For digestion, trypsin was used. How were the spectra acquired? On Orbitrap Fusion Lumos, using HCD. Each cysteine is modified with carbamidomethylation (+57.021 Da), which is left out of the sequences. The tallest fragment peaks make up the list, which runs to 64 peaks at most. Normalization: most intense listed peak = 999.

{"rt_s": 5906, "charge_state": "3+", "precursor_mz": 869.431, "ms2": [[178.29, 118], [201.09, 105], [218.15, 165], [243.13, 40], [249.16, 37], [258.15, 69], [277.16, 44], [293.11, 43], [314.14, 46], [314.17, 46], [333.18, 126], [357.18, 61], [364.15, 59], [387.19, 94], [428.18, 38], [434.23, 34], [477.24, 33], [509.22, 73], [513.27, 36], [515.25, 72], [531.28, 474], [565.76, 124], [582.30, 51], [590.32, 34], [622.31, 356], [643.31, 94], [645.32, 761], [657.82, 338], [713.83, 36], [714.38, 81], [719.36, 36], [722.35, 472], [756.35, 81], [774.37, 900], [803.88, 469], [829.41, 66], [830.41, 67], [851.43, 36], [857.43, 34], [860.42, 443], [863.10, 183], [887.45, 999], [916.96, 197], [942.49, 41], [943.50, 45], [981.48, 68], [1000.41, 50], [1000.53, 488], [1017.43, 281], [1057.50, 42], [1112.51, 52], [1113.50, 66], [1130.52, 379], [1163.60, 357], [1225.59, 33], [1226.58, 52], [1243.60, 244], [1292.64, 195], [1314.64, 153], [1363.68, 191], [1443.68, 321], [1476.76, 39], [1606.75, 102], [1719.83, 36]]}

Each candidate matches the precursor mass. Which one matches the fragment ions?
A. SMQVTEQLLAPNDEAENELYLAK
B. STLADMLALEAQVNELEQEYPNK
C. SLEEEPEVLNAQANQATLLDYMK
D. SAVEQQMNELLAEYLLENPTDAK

Best fit: D

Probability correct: 0.99
Peak identities: 887.45: y8+, 774.37: y7+, 645.32: y6+, 1000.53: y9+, 531.28: y5+, 1130.52: b10+, 1163.60: y10+, 1443.68: b13+, 1017.43: b9+, 1243.60: b11+, 916.96: y16++, 1292.64: y11+, 1363.68: y12+, 218.15: y2+, 1314.64: b12+, 333.18: y3+, 201.09: AE internal, 1606.75: b14+, 643.31: b6+, 387.19: b4+, 756.35: y7-H2O+, 515.25: b5+, 258.15: b3+, 1113.50: b10-NH3+, 357.18: VEQ internal, 364.15: AEY internal, 1112.51: b10-H2O+, 1226.58: b11-NH3+, 582.30: y10++, 1000.41: b9-NH3+, 314.14: PTD internal, 314.17: LAE internal, 277.16: YL internal, 293.11: EY internal, 243.13: EL internal, 1476.76: y13+, 428.18: NPTD internal, 249.16: YL-CO internal, 513.27: y5-H2O+, 1719.83: b15+, 434.23: y4+, 477.24: LAEY internal, 1225.59: b11-H2O+